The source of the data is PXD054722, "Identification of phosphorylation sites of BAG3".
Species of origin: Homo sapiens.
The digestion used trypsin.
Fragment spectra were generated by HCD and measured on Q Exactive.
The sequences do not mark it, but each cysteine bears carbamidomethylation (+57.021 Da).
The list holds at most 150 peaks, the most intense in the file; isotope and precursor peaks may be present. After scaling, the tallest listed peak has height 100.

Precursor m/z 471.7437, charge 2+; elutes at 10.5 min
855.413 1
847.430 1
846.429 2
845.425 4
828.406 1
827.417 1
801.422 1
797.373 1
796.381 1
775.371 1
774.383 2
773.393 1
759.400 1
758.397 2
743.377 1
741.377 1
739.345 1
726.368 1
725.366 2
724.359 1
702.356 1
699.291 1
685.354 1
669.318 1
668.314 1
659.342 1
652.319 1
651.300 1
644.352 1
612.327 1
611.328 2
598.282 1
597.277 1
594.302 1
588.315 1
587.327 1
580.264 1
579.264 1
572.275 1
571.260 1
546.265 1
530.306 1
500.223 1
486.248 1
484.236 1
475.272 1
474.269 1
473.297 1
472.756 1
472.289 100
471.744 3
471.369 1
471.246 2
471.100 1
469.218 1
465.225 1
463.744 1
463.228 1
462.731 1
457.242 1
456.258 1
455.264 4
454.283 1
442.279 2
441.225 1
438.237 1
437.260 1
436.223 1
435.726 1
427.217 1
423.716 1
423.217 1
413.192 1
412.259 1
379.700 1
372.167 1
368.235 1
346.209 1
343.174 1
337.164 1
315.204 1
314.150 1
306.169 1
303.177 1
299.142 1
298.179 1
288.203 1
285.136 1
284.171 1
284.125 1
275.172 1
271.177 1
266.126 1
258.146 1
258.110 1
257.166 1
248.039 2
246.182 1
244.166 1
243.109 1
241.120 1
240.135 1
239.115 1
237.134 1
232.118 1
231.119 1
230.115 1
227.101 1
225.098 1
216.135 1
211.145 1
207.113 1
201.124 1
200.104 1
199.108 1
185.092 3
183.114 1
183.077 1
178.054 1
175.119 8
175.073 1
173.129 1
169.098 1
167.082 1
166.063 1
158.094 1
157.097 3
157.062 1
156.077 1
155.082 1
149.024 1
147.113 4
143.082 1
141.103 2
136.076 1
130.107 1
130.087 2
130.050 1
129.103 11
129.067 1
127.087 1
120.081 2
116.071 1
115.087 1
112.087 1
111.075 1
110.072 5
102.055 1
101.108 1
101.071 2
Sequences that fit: {"PSFHQAQK": "near certain, 99%"}
Modified residues: none
Mass error: +1.0 ppm
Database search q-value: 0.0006
Protein: BAG family molecular chaperone regulator 3 (BAG3, O95817)
Organism: Homo sapiens
Precursor neutral mass: 941.473 Da
Fragment annotation: 101.071 (immonium Q), 101.108 (immonium K), 110.072 (immonium H), 111.075 (immonium H M+1), 120.081 (immonium F), 129.103 (y1-H2O), 130.087 (y1-NH3), 130.107 (y1-H2O M+1), 147.113 (y1), 157.097 (a2), 167.082 (b2-H2O), 185.092 (b2), 258.146 (y2-NH3), 275.172 (y2), 299.142 (b5^2), 306.169 (y5^2), 314.150 (b3-H2O), 337.164 (int(HQA)), 346.209 (y3), 372.167 (int(SFH)), 379.700 (y6^2), 413.192 (int(FHQ)), 423.217 (y7^2), 423.716 (y7^2 M+1), 441.225 (a4), 456.258 (y4-H2O), 457.242 (y4-NH3), 462.731 (prec-H2O^2), 463.228 (prec-NH3^2), 469.218 (b4), 471.744 (prec^2), 474.269 (y4), 475.272 (y4 M+1), 500.223 (int(SFHQ)), 579.264 (b5-H2O), 594.302 (y5-NH3), 597.277 (b5), 598.282 (b5 M+1), 611.328 (y5), 612.327 (y5 M+1), 651.300 (b6-NH3), 668.314 (b6), 669.318 (b6 M+1), 741.377 (y6-NH3), 758.397 (y6), 759.400 (y6 M+1), 796.381 (b7), 827.417 (y7-H2O), 828.406 (y7-NH3), 845.425 (y7), 846.429 (y7 M+1), 847.430 (y7 M+2)